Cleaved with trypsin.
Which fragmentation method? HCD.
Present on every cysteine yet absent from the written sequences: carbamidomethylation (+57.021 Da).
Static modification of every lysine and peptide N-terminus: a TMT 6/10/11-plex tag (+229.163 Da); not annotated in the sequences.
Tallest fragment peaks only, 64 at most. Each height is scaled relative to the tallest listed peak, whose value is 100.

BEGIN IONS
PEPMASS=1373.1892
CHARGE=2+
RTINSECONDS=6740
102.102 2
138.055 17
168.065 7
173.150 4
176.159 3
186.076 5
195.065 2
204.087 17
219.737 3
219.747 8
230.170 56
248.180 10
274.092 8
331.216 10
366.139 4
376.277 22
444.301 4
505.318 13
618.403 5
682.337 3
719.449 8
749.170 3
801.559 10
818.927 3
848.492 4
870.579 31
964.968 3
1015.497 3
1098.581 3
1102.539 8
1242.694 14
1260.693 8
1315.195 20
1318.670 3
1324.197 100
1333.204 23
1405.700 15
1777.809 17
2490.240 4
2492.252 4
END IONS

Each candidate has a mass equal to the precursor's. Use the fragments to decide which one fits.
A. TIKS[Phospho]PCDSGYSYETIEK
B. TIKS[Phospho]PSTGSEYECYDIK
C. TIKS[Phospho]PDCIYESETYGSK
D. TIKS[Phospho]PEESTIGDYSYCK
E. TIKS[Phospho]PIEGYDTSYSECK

The answer is TIKS[Phospho]PCDSGYSYETIEK, option A. Ion types: b and y; matched: 12 for A, 5 for B, 6 for C, 5 for D and 5 for E.

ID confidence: 0.99
Peaks accounted for:
- 1324.197: prec-98^2
- 230.170: intact tag
- 870.579: b4-98
- 376.277: y1
- 1777.809: y13
- 1405.700: y10
- 1242.694: b7-98
- 505.318: y2
- 331.216: b1
- 801.559: b3
- 719.449: y4
- 1102.539: y15-98^2
- 618.403: y3
- 848.492: y5
- 444.301: b2
- 1098.581: y7
- 1015.497: b14-98^2
- 1318.670: y9
- 964.968: b13-98^2
- 818.927: b11-98^2